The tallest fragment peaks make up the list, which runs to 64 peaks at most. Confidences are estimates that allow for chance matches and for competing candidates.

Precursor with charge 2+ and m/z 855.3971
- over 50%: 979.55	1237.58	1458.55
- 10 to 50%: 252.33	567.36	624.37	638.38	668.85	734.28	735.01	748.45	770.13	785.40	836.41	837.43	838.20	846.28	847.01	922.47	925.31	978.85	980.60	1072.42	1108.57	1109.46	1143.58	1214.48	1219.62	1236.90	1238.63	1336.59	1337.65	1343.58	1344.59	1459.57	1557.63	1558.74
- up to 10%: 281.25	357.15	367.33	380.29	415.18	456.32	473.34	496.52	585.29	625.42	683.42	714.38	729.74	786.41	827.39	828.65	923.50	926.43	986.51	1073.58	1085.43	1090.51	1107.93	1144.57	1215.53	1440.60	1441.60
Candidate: GNAMVEEGHFAAEDVK[+6.0201] (high)
PTMs: a heavy SILAC label on K16 | Calculated monoisotopic mass: 1708.7822 Da | Backbone bonds with an ion: 14 of 15 | From protein: Spectrin alpha chain, non-erythrocytic 1 (Sptan1, P16546) | Residues: 847-862 | Order not fixed by the main ion series: G1-N2
Annotated peaks: y2 at 252.33, y3 at 367.33, y5 at 567.36, y6 at 638.38, y7 at 785.40, y8 at 922.47, y9 at 979.55, y10 at 1108.57, y11 at 1237.58, y12 at 1336.59, y12^2+ at 668.85, y13^2+ at 734.28, y14^2+ at 770.13, b5 at 473.34, b9 at 925.31, b10 at 1072.42, b11 at 1143.58, b12 at 1214.48, b13 at 1343.58, b14 at 1458.55, b15 at 1557.63, y10-H2O at 1090.51, y11-H2O at 1219.62, b4-NH3 at 357.15, b5-NH3 at 456.32, b6-NH3 at 585.29, b7-NH3 at 714.38, b14-H2O at 1440.60, prec-H2O^2+ at 846.28, y7 iso1 at 786.41, y8 iso1 at 923.50, b9 iso1 at 926.43, y9 iso1 at 980.60, b10 iso1 at 1073.58, y10 iso1 at 1109.46, b11 iso1 at 1144.57, b12 iso1 at 1215.53, y11 iso1 at 1238.63, y12 iso1 at 1337.65, b13 iso1 at 1344.59, b14 iso1 at 1459.57, b15 iso1 at 1558.74

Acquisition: Organism(s): Mus musculus. Recorded for this sample: strain: TtT/GF; material: cultured cells; silac mix: vehicle (light) and SB431542 TGFβ receptor I inhibitor (heavy); fraction: fraction 3. Digestion: trypsin. The spectra were recorded on LTQ Orbitrap. MS2 resolution: low (0.5 m/z tolerance).